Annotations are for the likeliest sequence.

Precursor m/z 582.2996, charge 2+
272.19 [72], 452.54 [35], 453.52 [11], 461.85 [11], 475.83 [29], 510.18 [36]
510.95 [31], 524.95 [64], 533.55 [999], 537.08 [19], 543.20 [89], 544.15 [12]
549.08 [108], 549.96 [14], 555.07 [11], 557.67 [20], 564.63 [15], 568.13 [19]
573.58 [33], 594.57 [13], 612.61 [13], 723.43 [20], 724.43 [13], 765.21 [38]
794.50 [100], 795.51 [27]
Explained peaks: 524.95 -> y8^2 | 475.83 -> y8-98^2 | 794.50 -> b7-98 or y7-98 | 533.55 -> precursor-98^2 | 573.58 -> precursor-18^2
Best candidate: DRLINLS[+79.9663]PR
Confidence in the match: very strong
Alternatives: -
Formula: C46H83N16O17P; Bond coverage: 1 of 8; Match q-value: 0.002

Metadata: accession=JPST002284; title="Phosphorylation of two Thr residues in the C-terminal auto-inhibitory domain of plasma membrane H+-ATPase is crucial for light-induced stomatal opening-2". organism=Arabidopsis thaliana. Guard cell protoplasts, TCA precipitation, urea lysis, reduction/alkylation, Lys-C/trypsin digestion, HAMMOC titania phosphopeptide enrichment, nanoLC C18 (80 min gradient), LTQ-Orbitrap DDA. Experimental condition: material: guard cell protoplasts; extract: phosphopeptide enrichment (HAMMOC titania). The proteins underwent trypsin digestion. Tandem mass spectra were obtained on LTQ Orbitrap. Low-resolution MS/MS; allow 0.5 m/z on fragment masses.